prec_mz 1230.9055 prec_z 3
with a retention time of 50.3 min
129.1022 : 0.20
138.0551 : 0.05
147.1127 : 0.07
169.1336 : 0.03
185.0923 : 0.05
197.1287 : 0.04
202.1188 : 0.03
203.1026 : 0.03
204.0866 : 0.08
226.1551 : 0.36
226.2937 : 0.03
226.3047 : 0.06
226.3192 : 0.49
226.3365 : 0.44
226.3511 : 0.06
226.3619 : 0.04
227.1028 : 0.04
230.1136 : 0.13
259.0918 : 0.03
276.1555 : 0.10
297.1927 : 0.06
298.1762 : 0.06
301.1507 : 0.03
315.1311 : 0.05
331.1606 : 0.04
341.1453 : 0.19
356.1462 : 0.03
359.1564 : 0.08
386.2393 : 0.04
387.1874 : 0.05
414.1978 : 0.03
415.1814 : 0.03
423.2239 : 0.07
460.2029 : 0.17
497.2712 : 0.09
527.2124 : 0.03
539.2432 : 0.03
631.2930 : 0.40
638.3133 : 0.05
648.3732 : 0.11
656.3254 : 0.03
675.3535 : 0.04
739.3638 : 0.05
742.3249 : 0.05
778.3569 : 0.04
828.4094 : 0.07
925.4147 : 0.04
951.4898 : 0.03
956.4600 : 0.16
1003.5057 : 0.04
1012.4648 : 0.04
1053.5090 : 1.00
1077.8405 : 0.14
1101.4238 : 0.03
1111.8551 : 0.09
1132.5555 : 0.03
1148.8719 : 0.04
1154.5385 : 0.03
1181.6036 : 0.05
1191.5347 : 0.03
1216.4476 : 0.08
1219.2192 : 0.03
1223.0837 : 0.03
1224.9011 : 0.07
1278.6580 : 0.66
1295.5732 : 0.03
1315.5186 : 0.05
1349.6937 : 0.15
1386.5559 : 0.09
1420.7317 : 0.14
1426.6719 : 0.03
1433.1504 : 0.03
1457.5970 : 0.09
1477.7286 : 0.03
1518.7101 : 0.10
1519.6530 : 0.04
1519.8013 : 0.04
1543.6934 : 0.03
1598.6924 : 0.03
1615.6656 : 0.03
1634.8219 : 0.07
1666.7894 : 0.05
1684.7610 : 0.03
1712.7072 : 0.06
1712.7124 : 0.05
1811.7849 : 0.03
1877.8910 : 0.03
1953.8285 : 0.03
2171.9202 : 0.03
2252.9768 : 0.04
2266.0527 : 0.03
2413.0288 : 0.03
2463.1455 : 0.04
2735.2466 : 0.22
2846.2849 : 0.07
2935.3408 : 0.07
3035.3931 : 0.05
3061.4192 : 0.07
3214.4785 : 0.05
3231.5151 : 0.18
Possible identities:
1) ETQTPVTAQPKEDEEEEDDVAAPKPPVEPEEEK, confident
Formula: C156H244N38O65; Theoretical neutral mass: 3689.6956 Da; Intensity explained: 65%; Bond coverage: 18 of 32; Source protein: Cytoplasmic dynein 1 intermediate chain 2 (Dync1i2, Q62871); Taxon: Rattus norvegicus
Matched peaks: 129.10 -> y1-H2O, 147.11 -> y1, 169.13 -> PV-CO internal, 197.13 -> PV internal, 202.12 -> TQ-CO internal, 203.10 -> y3++, 226.16 -> PK internal, 227.10 -> EP internal, 230.11 -> TQ internal, 259.09 -> EE internal, 276.16 -> y2, 297.19 -> APK internal, 298.18 -> TPV internal, 301.15 -> TAQ internal, 331.16 -> a3, 341.15 -> b3-H2O, 356.15 -> EPE internal, 359.16 -> b3, 387.19 -> y3-H2O, 423.22 -> PPVE internal, 460.20 -> b4, 497.27 -> PVTAQ internal, 539.24 -> b5-H2O, 631.29 -> y5, 638.31 -> b6-H2O, 648.37 -> PKPPVE internal, 656.33 -> b6, 675.35 -> y12++, 739.36 -> b7-H2O, 742.32 -> y6-H2O, 828.41 -> b8, 956.46 -> b9, 1053.51 -> b10, 1181.60 -> b11, 1224.90 -> prec-H2O+++, 1278.66 -> y11, 1349.69 -> y12, 1420.73 -> y13, 1519.80 -> y14, 1634.82 -> y15, 1666.79 -> y30++, 2171.92 -> b19, 2252.98 -> b20-H2O, 2266.05 -> y20, 2413.03 -> b22, 2735.25 -> b25, 2846.28 -> y25-NH3, 3035.39 -> y27, 3214.48 -> y29-NH3, 3231.52 -> y29

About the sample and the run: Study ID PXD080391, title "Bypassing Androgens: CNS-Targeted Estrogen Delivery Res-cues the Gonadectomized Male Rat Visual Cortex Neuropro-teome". Source organism: Rattus norvegicus. The sample: strain: Brown Norway; material: visual cortex; treatment: orchiectomy. Digestion was done with trypsin. The experiment used Orbitrap Exploris 480 as its mass spectrometer.